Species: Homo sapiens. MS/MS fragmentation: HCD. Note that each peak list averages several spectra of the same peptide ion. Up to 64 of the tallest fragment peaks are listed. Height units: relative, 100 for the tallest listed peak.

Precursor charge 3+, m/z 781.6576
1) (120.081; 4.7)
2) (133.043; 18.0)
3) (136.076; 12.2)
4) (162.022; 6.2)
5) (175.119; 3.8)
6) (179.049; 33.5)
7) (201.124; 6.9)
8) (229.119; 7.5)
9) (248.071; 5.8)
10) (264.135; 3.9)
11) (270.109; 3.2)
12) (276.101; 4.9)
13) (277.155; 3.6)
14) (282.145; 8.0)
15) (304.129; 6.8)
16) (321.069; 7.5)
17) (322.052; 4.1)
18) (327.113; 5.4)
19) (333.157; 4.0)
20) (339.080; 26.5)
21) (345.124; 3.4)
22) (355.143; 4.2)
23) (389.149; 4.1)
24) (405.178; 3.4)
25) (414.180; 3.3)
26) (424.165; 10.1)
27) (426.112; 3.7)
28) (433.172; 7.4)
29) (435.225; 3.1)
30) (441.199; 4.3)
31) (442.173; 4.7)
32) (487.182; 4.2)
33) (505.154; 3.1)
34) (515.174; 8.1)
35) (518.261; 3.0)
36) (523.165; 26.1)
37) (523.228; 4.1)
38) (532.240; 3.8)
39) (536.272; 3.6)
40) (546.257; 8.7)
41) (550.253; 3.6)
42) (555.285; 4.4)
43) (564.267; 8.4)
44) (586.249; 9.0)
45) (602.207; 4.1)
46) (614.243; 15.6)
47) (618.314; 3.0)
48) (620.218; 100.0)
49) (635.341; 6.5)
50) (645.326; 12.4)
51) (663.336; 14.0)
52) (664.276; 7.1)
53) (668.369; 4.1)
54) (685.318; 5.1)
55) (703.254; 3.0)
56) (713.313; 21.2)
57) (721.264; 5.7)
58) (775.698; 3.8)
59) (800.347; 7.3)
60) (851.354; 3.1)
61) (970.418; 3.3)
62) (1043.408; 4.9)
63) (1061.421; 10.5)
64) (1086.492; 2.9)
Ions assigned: y1 +C[+57.0215] (179.049), y2 +C[+57.0215] (339.080), y3 +S (426.112), y4 +P (523.165), y5 +P (620.218), y6 +T (721.264), b2 +VE (229.119), b5 +GTY (550.253), b6 +L (663.336), y2-H2O (321.069), y4-H2O (505.154), y5-H2O (602.207), y6-H2O (703.254), b5-H2O (532.240), b6-H2O (645.326), a2 (201.124), a6 (635.341), int. SC[+57.0215] (248.071), int. PPS-H2O (264.135), int. YL (277.155), int. PPS (282.145), int. PSC[+57.0215]-H2O (327.113), int. PSC[+57.0215] (345.124), int. PPC[+57.0215] (355.143), int. GTYL (435.225), int. PPSC[+57.0215] (442.173), int. PPC[+57.0215]C[+57.0215] (515.174), int. PPC[+57.0215]C[+57.0215]V (614.243), int. PPC[+57.0215]C[+57.0215]VV (713.313), immonium C(cam) (133.043), immonium Y (136.076)
ID: VEGTYLPPC[+57.0215]C[+57.0215]VVSC[+57.0215]TPPSC[+57.0215]C[+57.0215]
Estimated confidence: fairly high
Formula: C96H151N25O33S5
Monoisotopic mass: 2341.9510 Da
Backbone bonds with an ion: 9 of 19